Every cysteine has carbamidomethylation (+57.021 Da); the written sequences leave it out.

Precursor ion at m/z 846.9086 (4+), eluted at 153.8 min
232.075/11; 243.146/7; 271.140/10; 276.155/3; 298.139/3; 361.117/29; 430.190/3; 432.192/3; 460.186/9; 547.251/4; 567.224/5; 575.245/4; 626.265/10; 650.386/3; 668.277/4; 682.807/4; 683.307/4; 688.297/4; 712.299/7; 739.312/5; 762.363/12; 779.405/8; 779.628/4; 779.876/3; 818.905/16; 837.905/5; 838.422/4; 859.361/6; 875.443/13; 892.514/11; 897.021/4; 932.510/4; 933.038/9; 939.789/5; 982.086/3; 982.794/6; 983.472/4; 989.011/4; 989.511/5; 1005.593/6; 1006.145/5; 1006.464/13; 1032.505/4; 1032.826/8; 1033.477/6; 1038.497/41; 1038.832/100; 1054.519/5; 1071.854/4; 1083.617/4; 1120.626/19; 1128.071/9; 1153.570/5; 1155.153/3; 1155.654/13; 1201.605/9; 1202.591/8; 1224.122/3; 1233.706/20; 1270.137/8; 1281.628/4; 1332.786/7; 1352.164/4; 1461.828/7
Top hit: GNVPAEN(deam)YHFFMNILLGTLRDEIATCMEK
Confidence: fair
Other candidates: GNVPAENYHFFMNILLGTLRDEIATCMEK via the M+1 peak, speculative
The extra dalton could be deamidation or an isotope peak.
Protein's organism: Nematostella vectensis
Assigned peaks (top candidate): [(243.146, "a3"), (271.140, "b3"), (276.155, "y2"), (298.139, "PAE internal"), (567.224, "y4"), (668.277, "y5"), (683.307, "b7"), (739.312, "y6"), (762.363, "y13++"), (818.905, "y14++"), (875.443, "y15++"), (939.789, "y23+++"), (982.794, "y24+++"), (989.011, "y17++"), (989.511, "y17++ iso1"), (1006.464, "y25+++"), (1038.832, "y26+++"), (1054.519, "y18++"), (1071.854, "y27+++"), (1128.071, "y19++"), (1201.605, "y20++"), (1202.591, "b21++"), (1270.137, "y21++")]

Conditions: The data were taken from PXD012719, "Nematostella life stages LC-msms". Source organism: Nematostella vectensis. Enzyme used for proteolysis: trypsin. MS/MS on Q Exactive, fragmentation by HCD.